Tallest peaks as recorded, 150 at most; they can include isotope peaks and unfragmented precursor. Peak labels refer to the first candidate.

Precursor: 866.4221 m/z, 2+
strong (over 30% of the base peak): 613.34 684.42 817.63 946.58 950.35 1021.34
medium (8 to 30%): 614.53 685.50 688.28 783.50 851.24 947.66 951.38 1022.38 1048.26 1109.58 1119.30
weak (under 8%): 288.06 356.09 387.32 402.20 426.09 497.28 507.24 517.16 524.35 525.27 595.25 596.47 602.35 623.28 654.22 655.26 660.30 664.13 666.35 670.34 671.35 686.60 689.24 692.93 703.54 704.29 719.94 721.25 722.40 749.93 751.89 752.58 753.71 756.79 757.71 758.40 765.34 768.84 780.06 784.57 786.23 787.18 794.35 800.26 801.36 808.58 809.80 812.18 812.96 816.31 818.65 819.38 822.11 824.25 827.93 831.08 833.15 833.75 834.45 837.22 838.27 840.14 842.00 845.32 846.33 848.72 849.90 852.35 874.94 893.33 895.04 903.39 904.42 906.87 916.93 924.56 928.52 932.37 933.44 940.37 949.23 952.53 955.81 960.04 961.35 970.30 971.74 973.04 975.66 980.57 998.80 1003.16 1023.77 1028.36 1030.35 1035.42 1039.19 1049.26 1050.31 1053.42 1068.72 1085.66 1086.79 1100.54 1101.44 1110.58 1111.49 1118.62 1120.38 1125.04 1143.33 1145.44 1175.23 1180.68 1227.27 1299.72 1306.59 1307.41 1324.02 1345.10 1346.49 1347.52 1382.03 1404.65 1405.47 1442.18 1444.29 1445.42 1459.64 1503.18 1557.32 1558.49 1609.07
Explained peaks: 387.32 = y_3, 613.34 = y_5, 684.42 = y_6, 783.50 = y_7, 946.58 = y_8, 1109.58 = y_9, 1180.68 = y_10, 1347.52 = y_11, 1404.65 = y_12, 752.58 = y_13++, 786.23 = b_7, 949.23 = b_8, 1048.26 = b_9, 1119.30 = b_10, 525.27 = b_6-H3PO4, 688.28 = b_7-H3PO4, 851.24 = b_8-H3PO4, 950.35 = b_9-H3PO4, 1021.34 = b_10-H3PO4, 1346.49 = b_13-H3PO4, 817.63 = parent-H3PO4++, 614.53 = y_5 iso1, 685.50 = y_6 iso1, 689.24 = b_7-H3PO4 iso1, 784.57 = y_7 iso1, 787.18 = b_7 iso1, 852.35 = b_8-H3PO4 iso1, 947.66 = y_8 iso1, 951.38 = b_9-H3PO4 iso1, 1022.38 = b_10-H3PO4 iso1, 1049.26 = b_9 iso1, 1110.58 = y_9 iso1, 1120.38 = b_10 iso1
Sequences that fit:
1) DIVGS[+79.9663]AYYVAPEVLR (confidence 99%)
PTMs: phosphorylation on S5 | Molecular formula: C76H119N18O26P | Calculated mass: 1730.8281 Da | Explained intensity: 82% | Cleavages seen: 10 of 14 | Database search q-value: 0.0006 | Neutral mass: 1730.830 Da

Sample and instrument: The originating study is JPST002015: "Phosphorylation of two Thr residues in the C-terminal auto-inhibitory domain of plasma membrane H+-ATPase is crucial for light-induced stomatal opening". Origin (species): Arabidopsis thaliana. Conditions of this sample: material: guard cell protoplasts; extract: phosphopeptides (HAMMOC enrichment). The sample was digested using trypsin. Spectrometer: LTQ Orbitrap. Fragment masses are of low resolution, good to about 0.5 m/z.